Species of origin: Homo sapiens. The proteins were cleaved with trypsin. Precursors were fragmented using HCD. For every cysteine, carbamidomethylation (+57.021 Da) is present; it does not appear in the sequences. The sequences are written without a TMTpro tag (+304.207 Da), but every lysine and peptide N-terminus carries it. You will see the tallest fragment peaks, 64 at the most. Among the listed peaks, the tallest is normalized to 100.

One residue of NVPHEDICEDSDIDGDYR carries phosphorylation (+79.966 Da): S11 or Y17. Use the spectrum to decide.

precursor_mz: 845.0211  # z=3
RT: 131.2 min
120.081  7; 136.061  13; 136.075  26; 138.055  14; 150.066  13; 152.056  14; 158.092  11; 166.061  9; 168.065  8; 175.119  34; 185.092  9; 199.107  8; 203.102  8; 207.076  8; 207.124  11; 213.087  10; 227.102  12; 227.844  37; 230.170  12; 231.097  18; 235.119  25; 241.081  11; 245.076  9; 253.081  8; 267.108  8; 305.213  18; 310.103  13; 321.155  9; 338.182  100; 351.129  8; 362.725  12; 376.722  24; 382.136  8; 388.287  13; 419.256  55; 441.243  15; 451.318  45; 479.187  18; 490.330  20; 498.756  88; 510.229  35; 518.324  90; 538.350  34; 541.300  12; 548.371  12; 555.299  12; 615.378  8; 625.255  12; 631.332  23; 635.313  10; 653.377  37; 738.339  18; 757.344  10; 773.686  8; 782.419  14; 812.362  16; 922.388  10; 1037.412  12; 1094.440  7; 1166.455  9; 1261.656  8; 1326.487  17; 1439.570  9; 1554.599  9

NVPHEDICEDS[+79.9663]DIDGDYR, modified at S11. Placement on S11 fits y2 at 338.182, y4 at 510.229 and y6 at 738.339; placement on Y17 does not.

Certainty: very high
Marked peaks: y1 (175.119) | y2 (338.182) | y4 (510.229) | y5 (625.255) | y6 (738.339) | b1 (419.256) | b2 (518.324) | b3 (615.378) | b4(2+) (376.722) | b5(2+) (441.243) | b6(2+) (498.756) | b7(2+) (555.299) | b8(2+) (635.313) | b10(2+) (757.344) | y1-17 (158.092) | y2-17 (321.155) | y8-98 (922.388) | y9-98 (1037.412) | y10-98 (1166.455) | y11-98 (1326.487) | y12-98 (1439.570) | y13-98 (1554.599) | a2 (490.330) | precursor-98(3+) (812.362) | internal PH-28 (207.124) | internal PH (235.119) | internal ED (245.076) | internal HE (267.108) | internal HED (382.136) | internal PHED (479.187) | Y immonium (136.075) | tag ion (305.213)